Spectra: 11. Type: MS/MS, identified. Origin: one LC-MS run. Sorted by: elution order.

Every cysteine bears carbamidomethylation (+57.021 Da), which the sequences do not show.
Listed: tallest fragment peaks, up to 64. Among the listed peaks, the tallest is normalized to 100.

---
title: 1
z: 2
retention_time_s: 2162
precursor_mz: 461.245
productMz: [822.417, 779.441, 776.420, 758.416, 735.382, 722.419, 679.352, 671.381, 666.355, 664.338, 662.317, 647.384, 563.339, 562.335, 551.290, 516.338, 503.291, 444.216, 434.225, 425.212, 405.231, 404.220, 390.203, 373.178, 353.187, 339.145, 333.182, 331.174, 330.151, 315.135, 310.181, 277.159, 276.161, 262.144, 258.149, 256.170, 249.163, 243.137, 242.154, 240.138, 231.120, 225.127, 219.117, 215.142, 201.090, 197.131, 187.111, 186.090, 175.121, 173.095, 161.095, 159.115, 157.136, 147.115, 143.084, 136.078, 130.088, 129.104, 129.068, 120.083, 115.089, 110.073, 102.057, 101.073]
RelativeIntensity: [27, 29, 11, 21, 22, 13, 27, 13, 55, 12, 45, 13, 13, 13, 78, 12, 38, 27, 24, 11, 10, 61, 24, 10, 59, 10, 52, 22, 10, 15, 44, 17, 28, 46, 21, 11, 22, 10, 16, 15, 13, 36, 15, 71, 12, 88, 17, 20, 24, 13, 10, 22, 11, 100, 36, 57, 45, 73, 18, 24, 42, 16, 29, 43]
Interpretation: ELQFAADK
Certainty: 0.99
Elemental formula: C41H64N10O14
Monoisotopic mass: 920.4603 Da
Share of listed intensity explained: 42%
Peak identities:
mz,ion
147.12,y1
551.29,y5
129.10,y1-H2O
215.14,a2
404.22,y4
353.19,b3-H2O
333.18,y3
262.14,y2
130.09,y1-NH3
101.07,immonium Q
225.13,b2-H2O
102.06,a1
679.35,y6
120.08,immonium F
331.17,y6-H2O(2+)
243.14,b2

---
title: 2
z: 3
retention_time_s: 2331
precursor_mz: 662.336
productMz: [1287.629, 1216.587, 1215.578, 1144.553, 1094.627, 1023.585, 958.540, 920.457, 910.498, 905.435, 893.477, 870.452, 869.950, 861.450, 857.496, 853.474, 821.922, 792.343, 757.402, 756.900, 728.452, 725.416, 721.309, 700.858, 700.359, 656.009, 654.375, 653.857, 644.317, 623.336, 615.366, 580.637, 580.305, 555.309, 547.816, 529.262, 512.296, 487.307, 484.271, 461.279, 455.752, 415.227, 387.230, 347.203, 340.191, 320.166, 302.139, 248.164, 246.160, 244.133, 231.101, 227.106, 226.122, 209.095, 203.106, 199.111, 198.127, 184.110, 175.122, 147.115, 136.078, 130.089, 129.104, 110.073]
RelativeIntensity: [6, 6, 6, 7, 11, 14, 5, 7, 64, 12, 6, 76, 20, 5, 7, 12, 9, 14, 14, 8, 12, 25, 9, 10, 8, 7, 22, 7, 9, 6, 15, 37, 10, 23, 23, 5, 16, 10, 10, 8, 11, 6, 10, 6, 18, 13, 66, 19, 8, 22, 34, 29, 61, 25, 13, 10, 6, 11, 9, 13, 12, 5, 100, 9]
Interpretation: TQEHAEETTTELQQIAR
Certainty: 0.90
Elemental formula: C81H133N25O33
Monoisotopic mass: 1983.9498 Da
Share of listed intensity explained: 7%
Protein match: Fructose-1,6-bisphosphatase class 3 (fbp, A0A2X0R7D9)
Peak identities:
mz,ion
615.37,y5
728.45,y6
487.31,y4
175.12,y1
110.07,immonium H
246.16,y2
857.50,y7
958.54,y8

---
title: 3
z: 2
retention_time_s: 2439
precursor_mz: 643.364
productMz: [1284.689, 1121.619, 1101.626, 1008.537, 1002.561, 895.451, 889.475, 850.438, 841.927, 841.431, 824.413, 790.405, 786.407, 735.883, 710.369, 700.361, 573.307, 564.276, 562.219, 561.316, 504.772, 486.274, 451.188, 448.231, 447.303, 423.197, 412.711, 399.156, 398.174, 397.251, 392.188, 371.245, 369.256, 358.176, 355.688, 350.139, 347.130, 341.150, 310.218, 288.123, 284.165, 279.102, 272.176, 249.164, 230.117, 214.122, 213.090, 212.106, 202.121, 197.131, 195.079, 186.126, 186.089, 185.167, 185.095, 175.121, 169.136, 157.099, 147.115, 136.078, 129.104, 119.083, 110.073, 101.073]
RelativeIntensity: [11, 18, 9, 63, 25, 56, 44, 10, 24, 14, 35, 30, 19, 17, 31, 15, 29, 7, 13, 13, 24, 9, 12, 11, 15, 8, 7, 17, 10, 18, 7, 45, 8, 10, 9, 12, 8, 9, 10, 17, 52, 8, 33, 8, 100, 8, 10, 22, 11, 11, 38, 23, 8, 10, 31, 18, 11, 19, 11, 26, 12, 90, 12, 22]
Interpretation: SPVIVTEDANIK
Certainty: 0.99
Elemental formula: C56H96N14O20
Monoisotopic mass: 1284.6925 Da
Share of listed intensity explained: 19%
Peak identities:
mz,ion
284.17,b3
889.48,y8
185.10,b2
790.41,y7
1002.56,y9
157.10,a2
397.25,b4
129.10,y1-H2O
147.12,y1
1101.63,y10
369.26,a4
Probably co-isolated: TQQTADYILANHSDVPR (3+), giving y1 175.12, b2 230.12, y2 272.18, b3 358.18, y3 371.25, y4 486.27, y5 573.31, y6 710.37, y7 824.41, y8 895.45, y9 1008.54, y10 1121.62, y11 1284.69

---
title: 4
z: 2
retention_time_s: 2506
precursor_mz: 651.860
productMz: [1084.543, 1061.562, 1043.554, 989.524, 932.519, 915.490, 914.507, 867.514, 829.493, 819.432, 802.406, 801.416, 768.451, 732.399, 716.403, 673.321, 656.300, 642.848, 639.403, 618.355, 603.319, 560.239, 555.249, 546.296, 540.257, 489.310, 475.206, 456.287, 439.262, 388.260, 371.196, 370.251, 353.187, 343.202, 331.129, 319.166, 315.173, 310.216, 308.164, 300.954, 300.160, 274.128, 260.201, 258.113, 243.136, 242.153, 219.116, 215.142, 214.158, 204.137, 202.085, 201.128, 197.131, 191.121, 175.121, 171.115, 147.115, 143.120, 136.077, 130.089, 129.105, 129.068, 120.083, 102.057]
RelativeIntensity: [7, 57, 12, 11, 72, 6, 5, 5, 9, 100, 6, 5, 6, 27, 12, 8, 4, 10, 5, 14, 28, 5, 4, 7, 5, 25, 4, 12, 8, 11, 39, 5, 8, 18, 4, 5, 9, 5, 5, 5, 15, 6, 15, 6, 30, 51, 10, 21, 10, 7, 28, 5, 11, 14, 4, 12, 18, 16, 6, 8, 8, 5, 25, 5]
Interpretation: AGIELSNETQLK
Certainty: 0.99
Elemental formula: C55H95N15O21
Monoisotopic mass: 1301.6827 Da
Share of listed intensity explained: 69%
Protein match: Cytidylate kinase (cmk, A0A1D2LVR7)
Peak identities:
mz,ion
819.43,y7
932.52,y8
1061.56,y9
242.15,b3
371.20,b4
243.14,internal-IE
732.40,y6
489.31,y4
215.14,internal-IE-CO
147.12,y1
343.20,a4
143.12,internal-GI-CO
300.16,internal-GIE
260.20,y2
618.36,y5
1043.55,y9-H2O
171.12,internal-GI
388.26,y3
642.85,precursor-H2O(2+)
214.16,a3
353.19,b4-H2O
129.11,y1-H2O
130.09,y1-NH3
802.41,y7-NH3
915.49,y8-NH3
201.13,internal-LS
370.25,y3-H2O
129.07,b2
914.51,y8-H2O
801.42,y7-H2O
102.06,immonium E
331.13,internal-SNE
Probably co-isolated: SNICLIGPTGSGK (2+), giving b2 202.09, y2 204.14, b3 315.17, b4 475.21, y6 546.30, y7 603.32, y8 716.40, y9 829.49, y10 989.52

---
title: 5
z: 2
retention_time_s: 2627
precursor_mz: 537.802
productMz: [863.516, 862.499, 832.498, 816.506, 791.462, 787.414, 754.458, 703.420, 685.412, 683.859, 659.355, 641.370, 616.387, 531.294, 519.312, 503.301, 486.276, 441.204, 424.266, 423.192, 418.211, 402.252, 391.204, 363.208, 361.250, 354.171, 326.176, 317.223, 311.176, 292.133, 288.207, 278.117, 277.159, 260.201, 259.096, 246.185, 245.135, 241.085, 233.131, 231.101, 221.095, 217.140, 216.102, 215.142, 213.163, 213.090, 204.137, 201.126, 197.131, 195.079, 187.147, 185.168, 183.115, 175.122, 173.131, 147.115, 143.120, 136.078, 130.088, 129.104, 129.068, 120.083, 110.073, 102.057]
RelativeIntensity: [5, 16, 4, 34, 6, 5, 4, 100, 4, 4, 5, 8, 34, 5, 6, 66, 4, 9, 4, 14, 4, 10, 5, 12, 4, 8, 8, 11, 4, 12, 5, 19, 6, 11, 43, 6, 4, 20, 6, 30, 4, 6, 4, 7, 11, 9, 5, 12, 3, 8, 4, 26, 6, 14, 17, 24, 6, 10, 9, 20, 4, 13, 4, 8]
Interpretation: EEISITNIR
Certainty: 0.99
Elemental formula: C45H79N13O17
Monoisotopic mass: 1073.5717 Da
Share of listed intensity explained: 55%
Peak identities:
mz,ion
703.42,y6
503.30,y4
259.10,b2
816.51,y7
616.39,y5
231.10,a2
241.09,b2-H2O
173.13,internal-IS-CO
175.12,y1
201.13,internal-IS
402.25,y3
441.20,b4-H2O
102.06,a1
354.17,b3-H2O
215.14,internal-IT
183.12,internal-IS-H2O
288.21,y2
685.41,y6-H2O
216.10,internal-TN
486.28,y4-NH3
187.15,internal-IT-CO
197.13,internal-IT-H2O

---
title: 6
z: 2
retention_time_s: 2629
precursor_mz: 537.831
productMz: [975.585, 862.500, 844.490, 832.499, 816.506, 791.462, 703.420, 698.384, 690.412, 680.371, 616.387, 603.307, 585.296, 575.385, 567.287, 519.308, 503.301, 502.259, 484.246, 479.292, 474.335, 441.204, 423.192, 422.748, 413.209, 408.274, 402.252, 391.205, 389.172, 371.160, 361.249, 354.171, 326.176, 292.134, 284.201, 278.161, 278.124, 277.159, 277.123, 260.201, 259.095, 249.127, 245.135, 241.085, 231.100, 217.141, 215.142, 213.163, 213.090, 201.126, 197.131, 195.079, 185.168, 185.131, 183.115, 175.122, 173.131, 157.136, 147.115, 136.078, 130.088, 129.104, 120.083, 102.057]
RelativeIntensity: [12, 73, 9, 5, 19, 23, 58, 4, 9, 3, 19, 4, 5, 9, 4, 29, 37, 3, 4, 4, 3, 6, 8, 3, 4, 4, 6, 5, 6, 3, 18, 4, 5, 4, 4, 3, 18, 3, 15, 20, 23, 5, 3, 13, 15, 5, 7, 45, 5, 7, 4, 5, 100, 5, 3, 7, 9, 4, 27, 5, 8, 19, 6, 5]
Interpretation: VLATDTITLK
Certainty: 0.99
Elemental formula: C48H87N11O16
Monoisotopic mass: 1073.6332 Da
Share of listed intensity explained: 51%
Protein match: Diaminopimelate decarboxylase (lysA, A0A1D2KJ48)
Peak identities:
mz,ion
185.17,a2
862.50,y8
213.16,b2
147.12,y1
791.46,y7
260.20,y2
129.10,y1-H2O
361.25,y3
975.59,y9
690.41,y6
575.39,y5
844.49,y8-H2O
130.09,y1-NH3
215.14,internal-TI
389.17,internal-ATDT
185.13,internal-LA
284.20,b3
479.29,y9-H2O(2+)
157.14,internal-LA-CO
197.13,internal-TI-H2O
422.75,y8-H2O(2+)
474.34,y4

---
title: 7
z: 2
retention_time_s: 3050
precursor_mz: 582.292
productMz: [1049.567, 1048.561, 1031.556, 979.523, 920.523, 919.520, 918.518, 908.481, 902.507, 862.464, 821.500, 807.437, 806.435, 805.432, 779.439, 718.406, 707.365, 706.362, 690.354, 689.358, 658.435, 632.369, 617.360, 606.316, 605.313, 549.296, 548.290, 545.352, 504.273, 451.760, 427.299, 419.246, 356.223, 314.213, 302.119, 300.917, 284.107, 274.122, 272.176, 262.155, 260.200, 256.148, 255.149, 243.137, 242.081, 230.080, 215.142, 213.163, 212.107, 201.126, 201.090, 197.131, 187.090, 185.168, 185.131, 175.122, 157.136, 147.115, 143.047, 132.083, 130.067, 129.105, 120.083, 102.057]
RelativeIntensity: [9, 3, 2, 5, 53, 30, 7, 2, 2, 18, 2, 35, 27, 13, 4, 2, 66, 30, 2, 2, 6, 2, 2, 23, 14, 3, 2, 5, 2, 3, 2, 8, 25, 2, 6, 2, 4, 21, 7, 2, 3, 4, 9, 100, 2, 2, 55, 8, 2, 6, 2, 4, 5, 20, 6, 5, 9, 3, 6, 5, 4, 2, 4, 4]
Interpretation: DWGSTLDEIK
Certainty: 0.90
Elemental formula: C51H78N12O19
Monoisotopic mass: 1162.5506 Da
Share of listed intensity explained: 9%
Protein match: LysR family transcriptional regulator (CNY62_05625, A0A1D2KJQ2)
Peak identities:
mz,ion
274.12,a2
862.46,y8
302.12,b2
284.11,b2-H2O
102.06,immonium E
260.20,y2
147.12,y1
129.11,y1-H2O
718.41,y6
617.36,y5
504.27,y4
Probably co-isolated: LELVTGEFPR (2+), giving y1 175.12, b2 243.14, y2 272.18, b3 356.22, y3 419.25, y4 548.29, y5 605.31, y6 706.36, y7 805.43, y8 918.52

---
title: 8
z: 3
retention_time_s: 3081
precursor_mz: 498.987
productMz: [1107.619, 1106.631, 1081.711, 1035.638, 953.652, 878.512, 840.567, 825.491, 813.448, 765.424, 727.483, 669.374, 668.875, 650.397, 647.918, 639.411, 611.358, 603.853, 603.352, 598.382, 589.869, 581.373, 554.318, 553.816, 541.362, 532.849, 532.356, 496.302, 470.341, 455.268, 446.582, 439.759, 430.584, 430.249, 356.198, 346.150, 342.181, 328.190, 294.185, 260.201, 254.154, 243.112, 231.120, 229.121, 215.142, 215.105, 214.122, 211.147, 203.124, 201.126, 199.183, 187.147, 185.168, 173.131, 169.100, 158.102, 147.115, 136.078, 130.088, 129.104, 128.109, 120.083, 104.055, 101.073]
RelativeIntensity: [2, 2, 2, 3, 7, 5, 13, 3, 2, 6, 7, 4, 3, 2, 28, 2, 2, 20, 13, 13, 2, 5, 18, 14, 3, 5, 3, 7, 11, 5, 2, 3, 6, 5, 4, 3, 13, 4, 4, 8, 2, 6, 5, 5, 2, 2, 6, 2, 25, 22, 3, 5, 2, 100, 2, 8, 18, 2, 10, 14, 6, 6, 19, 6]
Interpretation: SIVNQIIKEPIIK
Certainty: 0.99
Elemental formula: C69H123N17O19
Monoisotopic mass: 1493.9181 Da
Share of listed intensity explained: 58%
Protein match: Glutamyl-tRNA reductase (hemA, A0A1D2KTM0)
Peak identities:
mz,ion
173.13,a2
647.92,y11(2+)
201.13,b2
147.12,y1
129.10,y1-H2O
840.57,y7
598.38,y10(2+)
342.18,internal-VNQ
470.34,y4
130.09,y1-NH3
260.20,y2
953.65,y8
727.48,y6
243.11,internal-NQ
214.12,internal-VN
101.07,immonium Q
187.15,y3(2+)
581.37,y5-H2O
455.27,internal-IVNQ
532.85,y9-NH3(2+)
356.20,internal-NQI
532.36,y9-H2O(2+)
541.36,y9(2+)
589.87,y10-NH3(2+)
1081.71,y9
211.15,internal-PI

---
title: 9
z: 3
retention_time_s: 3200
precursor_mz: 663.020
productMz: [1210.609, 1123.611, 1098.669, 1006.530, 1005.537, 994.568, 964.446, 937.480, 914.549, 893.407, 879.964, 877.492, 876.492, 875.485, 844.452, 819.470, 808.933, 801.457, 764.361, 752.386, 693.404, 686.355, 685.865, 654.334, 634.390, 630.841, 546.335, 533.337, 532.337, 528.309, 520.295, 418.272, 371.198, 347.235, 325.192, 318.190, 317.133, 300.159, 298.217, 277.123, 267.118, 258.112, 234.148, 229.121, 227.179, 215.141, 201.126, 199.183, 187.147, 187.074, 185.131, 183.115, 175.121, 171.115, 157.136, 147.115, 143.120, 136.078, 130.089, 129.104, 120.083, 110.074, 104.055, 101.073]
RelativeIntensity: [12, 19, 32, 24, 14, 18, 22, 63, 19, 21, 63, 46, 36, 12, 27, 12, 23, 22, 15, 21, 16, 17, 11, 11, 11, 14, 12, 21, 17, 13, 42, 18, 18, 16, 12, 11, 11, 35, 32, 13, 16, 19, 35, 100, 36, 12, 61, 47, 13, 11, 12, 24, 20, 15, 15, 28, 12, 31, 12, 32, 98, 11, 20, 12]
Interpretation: IDAALDQHESTLFQALSK
Certainty: 0.99
Elemental formula: C87H139N23O30
Monoisotopic mass: 1986.0058 Da
Share of listed intensity explained: 55%
Peak identities:
mz,ion
229.12,b2
120.08,immonium F
937.48,y17(2+)
879.96,y16(2+)
201.13,a2
300.16,b3
234.15,y2
129.10,y1-H2O
147.12,y1
844.45,y15(2+)
808.93,y14(2+)
752.39,y13(2+)
1123.61,y10
258.11,internal-DAA
418.27,y4
994.57,y9
371.20,b4
686.36,y12-NH3(2+)
693.40,y6
347.24,y3
157.14,internal-AL-CO
630.84,y11(2+)
187.15,internal-TL-CO
185.13,internal-AL
130.09,y1-NH3
101.07,immonium Q
215.14,internal-TL
546.34,y5
110.07,immonium H
685.87,y12-H2O(2+)
187.07,internal-DA

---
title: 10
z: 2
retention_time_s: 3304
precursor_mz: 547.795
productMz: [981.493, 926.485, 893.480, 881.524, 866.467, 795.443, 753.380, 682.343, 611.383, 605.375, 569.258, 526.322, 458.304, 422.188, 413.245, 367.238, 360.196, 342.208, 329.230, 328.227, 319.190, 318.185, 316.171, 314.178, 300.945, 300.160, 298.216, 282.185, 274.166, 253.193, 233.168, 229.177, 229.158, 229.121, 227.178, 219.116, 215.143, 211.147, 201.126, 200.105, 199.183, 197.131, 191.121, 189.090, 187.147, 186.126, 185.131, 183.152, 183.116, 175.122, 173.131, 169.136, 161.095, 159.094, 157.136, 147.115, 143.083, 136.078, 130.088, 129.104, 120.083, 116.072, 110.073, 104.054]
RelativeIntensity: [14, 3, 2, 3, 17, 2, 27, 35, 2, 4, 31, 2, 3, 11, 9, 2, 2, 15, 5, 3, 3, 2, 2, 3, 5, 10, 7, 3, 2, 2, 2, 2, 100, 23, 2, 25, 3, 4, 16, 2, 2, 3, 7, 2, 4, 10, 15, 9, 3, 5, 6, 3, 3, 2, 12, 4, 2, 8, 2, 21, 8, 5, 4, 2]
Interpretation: IDLALFSCR
Certainty: 0.99
Elemental formula: C48H79N13O14S
Monoisotopic mass: 1093.5590 Da
Share of listed intensity explained: 41%
Protein match: Lactose phosphotransferase system repressor (BTBSAS_10046, A0A1D2LKY3)
Peak identities:
mz,ion
682.34,y5
569.26,y4
753.38,y6
229.12,b2
866.47,y7
201.13,a2
342.21,b3
981.49,y8
422.19,y3
300.16,internal-DLA
413.25,b4
120.08,immonium F
298.22,internal-LAL
175.12,y1

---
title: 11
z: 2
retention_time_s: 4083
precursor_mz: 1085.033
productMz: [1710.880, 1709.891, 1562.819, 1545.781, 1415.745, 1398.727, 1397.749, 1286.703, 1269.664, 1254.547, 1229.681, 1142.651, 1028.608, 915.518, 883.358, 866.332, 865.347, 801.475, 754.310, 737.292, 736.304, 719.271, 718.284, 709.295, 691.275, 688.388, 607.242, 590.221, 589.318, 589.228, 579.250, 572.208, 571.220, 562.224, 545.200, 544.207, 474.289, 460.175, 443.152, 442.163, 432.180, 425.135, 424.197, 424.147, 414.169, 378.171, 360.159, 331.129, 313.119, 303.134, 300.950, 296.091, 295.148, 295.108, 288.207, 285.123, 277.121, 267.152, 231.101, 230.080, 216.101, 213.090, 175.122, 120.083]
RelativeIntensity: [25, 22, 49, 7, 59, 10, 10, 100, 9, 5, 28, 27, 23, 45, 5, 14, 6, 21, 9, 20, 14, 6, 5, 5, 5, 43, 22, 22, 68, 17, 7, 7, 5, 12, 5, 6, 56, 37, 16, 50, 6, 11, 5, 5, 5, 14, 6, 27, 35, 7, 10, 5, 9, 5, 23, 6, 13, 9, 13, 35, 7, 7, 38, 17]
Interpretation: DNTEFFEGSNLNLVDWLR
Certainty: 0.99
Elemental formula: C97H141N25O32
Monoisotopic mass: 2168.0174 Da
Share of listed intensity explained: 91%
Protein match: ABC transporter ATP-binding protein (ykpA, A0A1D2KY73)
Peak identities:
mz,ion
1286.70,y11
589.32,y4
1415.75,y12
474.29,y3
442.16,b4-H2O
1562.82,y13
915.52,y7
688.39,y5
175.12,y1
460.18,b4
313.12,b3-H2O
230.08,b2
1229.68,y10
331.13,b3
1142.65,y9
1710.88,y14 isotope
288.21,y2
1028.61,y8
590.22,b5-NH3
607.24,b5
1709.89,y14
801.48,y6
737.29,b6-NH3
589.23,b5-H2O
120.08,immonium F
443.15,b4-NH3
736.30,b6-H2O
378.17,internal-TEF
866.33,b7-NH3
231.10,internal-TE
277.12,internal-EF
1397.75,y12-H2O
1398.73,y12-NH3
295.15,internal-FF
267.15,internal-FF-CO
754.31,b6
216.10,internal-NT
303.13,a3
1545.78,y13-NH3
579.25,a5
213.09,internal-TE-H2O
865.35,b7-H2O
360.16,internal-TEF-H2O
432.18,a4
883.36,b7
1254.55,b11

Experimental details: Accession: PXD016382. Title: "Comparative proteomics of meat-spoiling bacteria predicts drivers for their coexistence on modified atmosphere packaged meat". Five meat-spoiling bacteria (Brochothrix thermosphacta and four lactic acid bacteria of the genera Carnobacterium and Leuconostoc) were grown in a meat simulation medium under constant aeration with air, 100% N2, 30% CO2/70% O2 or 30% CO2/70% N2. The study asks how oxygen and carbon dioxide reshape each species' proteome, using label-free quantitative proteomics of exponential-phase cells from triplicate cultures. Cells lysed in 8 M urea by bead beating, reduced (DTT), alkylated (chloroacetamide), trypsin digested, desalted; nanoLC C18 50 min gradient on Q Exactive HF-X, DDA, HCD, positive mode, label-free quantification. For digestion, trypsin was used. The fragmentation method was HCD, and the measurements were made on Q Exactive HF-X.